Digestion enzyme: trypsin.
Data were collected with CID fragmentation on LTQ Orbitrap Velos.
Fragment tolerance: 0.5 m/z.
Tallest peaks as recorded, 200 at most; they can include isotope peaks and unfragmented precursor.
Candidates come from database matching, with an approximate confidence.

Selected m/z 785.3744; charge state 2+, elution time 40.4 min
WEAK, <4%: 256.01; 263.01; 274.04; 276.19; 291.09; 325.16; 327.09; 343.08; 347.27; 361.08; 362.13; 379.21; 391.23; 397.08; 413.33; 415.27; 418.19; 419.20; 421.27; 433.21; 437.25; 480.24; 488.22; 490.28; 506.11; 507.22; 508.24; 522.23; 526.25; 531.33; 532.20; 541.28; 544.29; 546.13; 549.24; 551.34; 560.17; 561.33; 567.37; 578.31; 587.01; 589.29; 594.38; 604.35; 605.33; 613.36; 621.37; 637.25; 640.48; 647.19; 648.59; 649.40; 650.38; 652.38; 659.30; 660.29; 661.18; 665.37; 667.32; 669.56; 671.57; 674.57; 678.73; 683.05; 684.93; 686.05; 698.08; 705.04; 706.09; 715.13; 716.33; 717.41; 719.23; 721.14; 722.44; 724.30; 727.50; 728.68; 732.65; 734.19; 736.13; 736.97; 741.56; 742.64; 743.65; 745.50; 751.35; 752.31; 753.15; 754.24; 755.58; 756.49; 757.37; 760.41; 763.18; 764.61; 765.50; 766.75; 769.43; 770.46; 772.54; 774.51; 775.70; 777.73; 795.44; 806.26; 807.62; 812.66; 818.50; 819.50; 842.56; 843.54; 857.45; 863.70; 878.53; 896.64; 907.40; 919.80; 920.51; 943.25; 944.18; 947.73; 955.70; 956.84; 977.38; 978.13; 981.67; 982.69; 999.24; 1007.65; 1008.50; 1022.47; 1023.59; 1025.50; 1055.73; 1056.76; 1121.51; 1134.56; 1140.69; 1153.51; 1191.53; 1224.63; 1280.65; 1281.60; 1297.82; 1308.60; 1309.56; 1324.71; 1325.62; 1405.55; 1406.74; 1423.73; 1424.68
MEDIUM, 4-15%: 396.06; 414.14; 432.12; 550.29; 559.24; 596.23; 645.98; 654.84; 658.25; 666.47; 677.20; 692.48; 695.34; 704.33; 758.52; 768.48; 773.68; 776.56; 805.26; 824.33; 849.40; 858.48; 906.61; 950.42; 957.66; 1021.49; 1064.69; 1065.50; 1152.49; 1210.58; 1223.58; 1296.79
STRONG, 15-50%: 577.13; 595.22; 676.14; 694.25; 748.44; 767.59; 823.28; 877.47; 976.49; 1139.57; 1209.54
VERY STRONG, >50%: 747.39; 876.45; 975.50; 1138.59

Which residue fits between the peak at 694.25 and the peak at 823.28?
They sit 129.03 apart, and that matches glutamate (E) (residue mass 129.04).

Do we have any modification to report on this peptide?
No reportable modification.

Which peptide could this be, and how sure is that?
{"DASSAYVEPTMATVK": "99%"}

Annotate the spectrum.
418.19 (y4), 549.24 (y5), 650.38 (y6), 747.39 (y7), 876.45 (y8), 975.50 (y9), 1138.59 (y10), 1209.54 (y11), 432.12 (b5), 595.22 (b6), 694.25 (b7), 823.28 (b8), 1021.49 (b10), 1152.49 (b11), 1223.58 (b12), 1423.73 (b14), 858.48 (y8-H2O), 343.08 (b4-H2O), 414.14 (b5-H2O), 577.13 (b6-H2O), 676.14 (b7-H2O), 805.26 (b8-H2O), 415.27 (b5-H2O isotope), 433.21 (b5 isotope), 578.31 (b6-H2O isotope), 596.23 (b6 isotope), 677.20 (b7-H2O isotope), 695.34 (b7 isotope), 748.44 (y7 isotope), 806.26 (b8-H2O isotope), 824.33 (b8 isotope), 877.47 (y8 isotope), 976.49 (y9 isotope), 1022.47 (b10 isotope), 1139.57 (y10 isotope), 1153.51 (b11 isotope), 1210.58 (y11 isotope), 1224.63 (b12 isotope), 1424.68 (b14 isotope)

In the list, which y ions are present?
y4, y5, y6, y7, y8, y9, y10 and y11.

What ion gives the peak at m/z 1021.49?
The peak at m/z 1021.49 is the ion b10, which here means the first 10 residues (DASSAYVEPT), charge 1+.